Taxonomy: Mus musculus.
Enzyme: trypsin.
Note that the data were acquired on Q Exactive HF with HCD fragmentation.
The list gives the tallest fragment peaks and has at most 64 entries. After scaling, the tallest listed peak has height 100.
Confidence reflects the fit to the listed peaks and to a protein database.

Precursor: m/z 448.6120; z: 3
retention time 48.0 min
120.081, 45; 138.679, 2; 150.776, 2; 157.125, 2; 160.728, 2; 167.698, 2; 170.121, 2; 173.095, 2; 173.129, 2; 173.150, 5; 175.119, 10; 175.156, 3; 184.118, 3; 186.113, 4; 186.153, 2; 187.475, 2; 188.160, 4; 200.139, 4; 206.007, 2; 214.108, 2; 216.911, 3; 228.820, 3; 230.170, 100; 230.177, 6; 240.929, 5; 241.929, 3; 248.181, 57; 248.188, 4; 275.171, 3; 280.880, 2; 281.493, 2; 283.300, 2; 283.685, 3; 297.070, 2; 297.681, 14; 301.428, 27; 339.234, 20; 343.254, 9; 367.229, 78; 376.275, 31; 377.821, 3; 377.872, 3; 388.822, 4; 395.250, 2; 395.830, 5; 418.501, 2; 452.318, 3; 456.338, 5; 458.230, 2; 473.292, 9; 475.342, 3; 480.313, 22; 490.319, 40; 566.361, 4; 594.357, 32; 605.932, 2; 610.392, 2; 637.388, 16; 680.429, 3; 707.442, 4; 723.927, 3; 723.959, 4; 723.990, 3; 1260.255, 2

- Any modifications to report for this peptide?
  Yes. What should be reported: a TMT 6/10/11-plex tag on the N-terminus and a TMT 6/10/11-plex tag on K7.

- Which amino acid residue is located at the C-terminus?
  The residue is lysine (K).

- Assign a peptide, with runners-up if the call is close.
  #1 [TMT6plex]-HINIFNK[TMT6plex] (98%)

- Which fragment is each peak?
  120.08 (immonium F), 184.12 (b1²⁺), 230.17 (cleaved tag), 297.68 (b3²⁺), 339.23 (a1), 367.23 (b1), 376.28 (y1), 452.32 (a2), 473.29 (y2-NH3), 480.31 (b2), 490.32 (y2), 566.36 (a3), 594.36 (b3), 637.39 (y3), 707.44 (b4)

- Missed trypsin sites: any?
  Missed sites: 0.

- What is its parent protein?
  Sentrin-specific protease 7 (Senp7, Q8BUH8), residues 829 to 835.

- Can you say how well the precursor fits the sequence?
  Taking 448.6115 as the calculated m/z, the error equals +1.1 ppm.

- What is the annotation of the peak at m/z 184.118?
  You are looking at b1²⁺ at m/z 184.118, which corresponds to the first residue (H), charge 2+.